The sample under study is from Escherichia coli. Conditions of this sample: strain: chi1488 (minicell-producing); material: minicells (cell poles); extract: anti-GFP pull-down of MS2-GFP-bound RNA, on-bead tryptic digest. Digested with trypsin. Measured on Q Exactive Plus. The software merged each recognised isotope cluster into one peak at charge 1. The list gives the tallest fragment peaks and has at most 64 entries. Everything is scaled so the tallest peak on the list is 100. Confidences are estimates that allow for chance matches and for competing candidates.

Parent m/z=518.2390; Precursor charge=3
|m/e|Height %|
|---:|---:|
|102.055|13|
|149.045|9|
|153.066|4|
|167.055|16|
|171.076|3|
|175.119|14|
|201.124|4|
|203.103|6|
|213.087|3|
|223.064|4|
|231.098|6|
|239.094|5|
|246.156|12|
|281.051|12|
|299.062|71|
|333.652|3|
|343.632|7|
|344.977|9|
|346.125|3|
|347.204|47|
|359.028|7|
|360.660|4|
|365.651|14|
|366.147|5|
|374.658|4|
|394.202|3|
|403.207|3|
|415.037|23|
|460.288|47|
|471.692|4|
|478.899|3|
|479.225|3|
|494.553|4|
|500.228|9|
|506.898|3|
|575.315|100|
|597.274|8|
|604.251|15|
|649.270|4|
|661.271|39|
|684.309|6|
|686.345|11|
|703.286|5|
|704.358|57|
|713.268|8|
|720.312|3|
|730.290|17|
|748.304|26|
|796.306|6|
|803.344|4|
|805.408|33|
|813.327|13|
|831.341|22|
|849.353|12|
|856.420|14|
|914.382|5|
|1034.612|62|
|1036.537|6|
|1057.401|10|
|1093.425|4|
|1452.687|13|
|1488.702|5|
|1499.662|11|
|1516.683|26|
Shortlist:
#1 M(ox)ERGNGSTEDLTAR (very high)
Molecular formula: C59H101N21O26S
Precursor mass error: +0.3 ppm
Intensity explained: 57%
Protein's organism: Escherichia coli
Order not fixed by the main ion series: M1-N5
Ion assignments: imm. E (102.055); y1 (175.119); TE-CO internal (203.103); b2-CH4SO (213.087); TE internal (231.098); y2 (246.156); TED internal (346.125); y3 (347.204); b7-H2O²⁺ (365.651); b7-NH3²⁺ (366.147); b7²⁺ (374.658); y7-H2O²⁺ (394.202); y7²⁺ (403.207); y4 (460.288); y5 (575.315); b6-CH4SO (597.274); b5 (604.251); b6 (661.271); b7-CH4SO (684.309); y6-H2O (686.345); y6 (704.358); a7 (720.312); b7-H2O (730.290); b7 (748.304); y7 (805.408); b8-H2O (831.341); b8 (849.353); b10 (1093.425)